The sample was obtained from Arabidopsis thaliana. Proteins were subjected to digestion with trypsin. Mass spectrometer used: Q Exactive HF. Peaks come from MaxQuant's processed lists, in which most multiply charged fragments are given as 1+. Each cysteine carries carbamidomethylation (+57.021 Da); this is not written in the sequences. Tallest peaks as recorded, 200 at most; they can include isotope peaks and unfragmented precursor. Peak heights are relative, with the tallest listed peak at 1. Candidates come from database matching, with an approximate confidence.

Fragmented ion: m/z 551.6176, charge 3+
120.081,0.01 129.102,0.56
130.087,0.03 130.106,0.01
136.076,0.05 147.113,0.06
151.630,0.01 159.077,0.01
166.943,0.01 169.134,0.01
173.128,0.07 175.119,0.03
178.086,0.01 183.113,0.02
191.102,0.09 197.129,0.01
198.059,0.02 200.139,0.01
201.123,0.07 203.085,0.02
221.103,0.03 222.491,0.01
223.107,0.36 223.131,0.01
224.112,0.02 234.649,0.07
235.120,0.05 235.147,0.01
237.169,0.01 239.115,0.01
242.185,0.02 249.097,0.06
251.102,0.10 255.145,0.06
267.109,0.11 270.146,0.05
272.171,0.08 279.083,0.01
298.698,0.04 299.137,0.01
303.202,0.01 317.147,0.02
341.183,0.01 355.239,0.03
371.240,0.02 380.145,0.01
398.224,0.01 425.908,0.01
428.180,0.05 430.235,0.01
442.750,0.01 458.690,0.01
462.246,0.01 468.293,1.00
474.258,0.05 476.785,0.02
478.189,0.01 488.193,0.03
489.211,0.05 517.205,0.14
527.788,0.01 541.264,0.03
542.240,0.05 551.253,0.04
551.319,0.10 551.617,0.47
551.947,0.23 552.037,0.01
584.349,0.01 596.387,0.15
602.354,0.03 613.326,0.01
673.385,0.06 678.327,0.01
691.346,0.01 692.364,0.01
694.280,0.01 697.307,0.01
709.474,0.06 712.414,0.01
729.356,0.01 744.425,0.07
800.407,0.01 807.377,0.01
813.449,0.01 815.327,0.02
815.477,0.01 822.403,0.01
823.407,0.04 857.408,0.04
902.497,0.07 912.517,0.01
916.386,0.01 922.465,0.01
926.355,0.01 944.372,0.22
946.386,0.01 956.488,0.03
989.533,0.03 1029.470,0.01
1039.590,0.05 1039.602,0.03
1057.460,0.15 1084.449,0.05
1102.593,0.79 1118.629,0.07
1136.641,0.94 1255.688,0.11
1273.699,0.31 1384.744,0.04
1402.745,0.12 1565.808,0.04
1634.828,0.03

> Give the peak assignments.
175.119 → y1
272.171 → y2
371.240 → y3
468.293 → y4
234.649 → y4^2
596.387 → y5
298.698 → y5^2
709.474 → y6
355.239 → y6^2
476.785 → y8^2
1039.590 → y9
1136.641 → y10
1273.699 → y11
1402.745 → y12
1565.808 → y13
251.102 → b2
380.145 → b3
517.205 → b4
815.327 → b7
944.372 → b8
1057.460 → b9
691.346 → b12^2
255.145 → y2-NH3
1118.629 → y10-H2O
1255.688 → y11-H2O
1384.744 → y12-H2O
926.355 → b8-H2O
223.107 → a2
489.211 → a4
916.386 → a8
1029.470 → a9
551.617 → precursor^3
169.134 → internal-PV-CO
197.129 → internal-PV
235.120 → internal-HP
239.115 → internal-EH-CO
242.185 → internal-LK
249.097 → internal-EH-H2O
267.109 → internal-EH
299.137 → internal-PSN
428.180 → internal-PSNE
541.264 → internal-PSNEL
136.076 → immonium Y
224.112 → a2 isotope
551.947 → precursor^3 isotope

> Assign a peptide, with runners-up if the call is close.
SYEHPSNELKPVPR
Probability correct: 0.99

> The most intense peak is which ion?
Assignment for m/z 468.293: y4, i.e. the last 4 residues (PVPR), charge 1+.

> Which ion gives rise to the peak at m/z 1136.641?
What appears at m/z 1136.641 is y10, namely the last 10 residues (PSNELKPVPR), charge 1+.

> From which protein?
Aluminum induced protein with YGL and LRDR motifs (At3g22850, Q9LIL3), residues 199 to 212.